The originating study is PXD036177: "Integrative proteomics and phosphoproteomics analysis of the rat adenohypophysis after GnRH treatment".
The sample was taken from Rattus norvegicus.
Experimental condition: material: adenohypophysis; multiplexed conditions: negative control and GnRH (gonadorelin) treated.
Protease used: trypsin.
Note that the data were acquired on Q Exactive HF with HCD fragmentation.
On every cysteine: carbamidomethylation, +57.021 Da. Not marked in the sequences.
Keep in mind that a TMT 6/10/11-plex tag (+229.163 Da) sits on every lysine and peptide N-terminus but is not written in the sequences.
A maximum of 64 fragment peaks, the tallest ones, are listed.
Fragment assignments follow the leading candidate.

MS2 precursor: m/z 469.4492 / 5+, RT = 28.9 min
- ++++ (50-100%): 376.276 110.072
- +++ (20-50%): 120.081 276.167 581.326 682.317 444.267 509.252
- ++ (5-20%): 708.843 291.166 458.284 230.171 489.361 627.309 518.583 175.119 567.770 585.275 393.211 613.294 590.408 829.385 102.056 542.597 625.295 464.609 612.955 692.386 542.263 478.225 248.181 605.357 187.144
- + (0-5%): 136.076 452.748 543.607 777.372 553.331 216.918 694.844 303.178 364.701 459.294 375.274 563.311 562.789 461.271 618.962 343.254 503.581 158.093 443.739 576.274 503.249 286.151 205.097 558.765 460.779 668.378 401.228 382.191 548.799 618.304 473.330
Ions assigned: {"376.276": "y1", "489.361": "y2", "590.408": "y3", "343.254": "b1", "458.284": "b2", "605.357": "b3", "692.386": "b4", "443.739": "b6²⁺", "562.789": "b8²⁺", "627.309": "b9²⁺", "708.843": "b10²⁺", "777.372": "b11²⁺", "518.583": "b11³⁺", "542.263": "b12³⁺", "585.275": "b13³⁺", "618.962": "b14³⁺", "618.304": "b9-H2O²⁺", "102.056": "immonium E", "110.072": "immonium H", "120.081": "immonium F", "136.076": "immonium Y", "230.171": "intact tag", "542.597": "b12³⁺ 13C"}
Sequence: LN[Deamidated]FSHGTHEYHAETIK
Est. probability: 99%
PTMs: deamidation on N2
Theoretical neutral mass: 2342.2061 Da
Mass error: +1.5 ppm
Intensity explained: 54%
Bonds covered: 13 of 15
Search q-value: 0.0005
Residues whose order the peaks leave open: H5-G6, T7-H8